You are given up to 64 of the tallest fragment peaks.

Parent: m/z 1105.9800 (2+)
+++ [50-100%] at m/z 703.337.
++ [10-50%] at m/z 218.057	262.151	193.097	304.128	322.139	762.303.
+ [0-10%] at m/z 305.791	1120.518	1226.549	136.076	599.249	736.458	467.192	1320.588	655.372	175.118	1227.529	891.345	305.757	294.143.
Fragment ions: 175.118 y1 +R, 262.151 y2 +S, 703.337 y7, 1120.518 y12, 1320.588 y14 +AE, 322.139 b2 +(cam)-YT, 599.249 b4 +YN, 762.303 b5 +Y, 891.345 b6 +E, 304.128 b2-18, 467.192 b3-18, 193.097 a1, 294.143 a2, 136.076 immonium Y
Possible peptides:
  (cam)-YTYNYEAESSSGVPGTADSR	0.40
Observed mass: 2209.945 Da

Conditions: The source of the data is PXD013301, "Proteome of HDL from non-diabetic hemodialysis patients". Material from Homo sapiens was analysed. Sample details: material: HDL from plasma; clinical group: hemodialysis, non-diabetic. The protease here was trypsin. The instrument was Q Exactive.